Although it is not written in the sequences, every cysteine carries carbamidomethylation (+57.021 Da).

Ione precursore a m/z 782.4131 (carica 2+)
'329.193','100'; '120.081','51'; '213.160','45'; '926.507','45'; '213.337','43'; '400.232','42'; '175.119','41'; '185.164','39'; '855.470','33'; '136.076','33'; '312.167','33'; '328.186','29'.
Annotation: 120.081 -> immonium F, 136.076 -> immonium Y, 175.119 -> y1, 185.164 -> a2, 213.160 -> b2, 312.167 -> y3-NH3, 328.186 -> b3, 329.193 -> y3, 400.232 -> y4, 855.470 -> y9, 926.507 -> y10
Candidate: VLDYFAEAAALAPGR
Reliability: 99%
Could also be: none in contention
PTMs: none
Elemental formula: C72H110N18O21
Error: +1.5 ppm
Bonds covered: 7 of 14
Precursor neutral mass: 1562.812 Da
Order not shown by the fragments: V1-L2, Y4-F5, E7-L11, P13-G14

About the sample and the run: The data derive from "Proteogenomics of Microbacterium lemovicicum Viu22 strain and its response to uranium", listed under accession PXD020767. The sample was taken from Microbacterium sp. LEw-1055. Conditions of this sample: strain: Viu22. Cleaved with trypsin. What were the spectra measured on? Q Exactive HF.